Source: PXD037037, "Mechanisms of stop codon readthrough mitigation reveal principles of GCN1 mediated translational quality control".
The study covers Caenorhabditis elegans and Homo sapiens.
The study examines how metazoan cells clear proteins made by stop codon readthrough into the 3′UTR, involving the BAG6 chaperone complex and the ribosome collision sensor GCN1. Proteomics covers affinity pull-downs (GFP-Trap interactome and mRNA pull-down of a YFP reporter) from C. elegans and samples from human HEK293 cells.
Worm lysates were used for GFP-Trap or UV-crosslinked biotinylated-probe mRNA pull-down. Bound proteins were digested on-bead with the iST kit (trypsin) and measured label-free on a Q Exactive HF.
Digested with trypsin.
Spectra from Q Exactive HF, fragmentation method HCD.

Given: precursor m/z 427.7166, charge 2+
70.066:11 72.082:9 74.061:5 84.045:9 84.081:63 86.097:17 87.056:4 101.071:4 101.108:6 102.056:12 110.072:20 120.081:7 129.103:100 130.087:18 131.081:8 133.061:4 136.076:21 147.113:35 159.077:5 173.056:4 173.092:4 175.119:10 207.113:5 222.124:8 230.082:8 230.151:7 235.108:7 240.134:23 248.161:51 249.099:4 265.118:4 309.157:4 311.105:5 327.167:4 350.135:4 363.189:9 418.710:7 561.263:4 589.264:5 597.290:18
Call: EKSFDTK (0.99)
Mods: none
Backbone bonds with an ion: 4 of 6
Assigned peaks: T immonium at 74.061, E-H2O immonium at 84.045, K-NH3 immonium at 84.081, K immonium at 101.108, a1+ at 102.056, F immonium at 120.081, y1-H2O+ at 129.103, y1-NH3+ at 130.087, y1+ at 147.113, a2+ at 230.151, b2-H2O+ at 240.134, y2+ at 248.161, b3-H2O+ at 327.167, internal SFD at 350.135, y3+ at 363.189, precursor-H2O++ at 418.710, b5-H2O+ at 589.264, y5+ at 597.290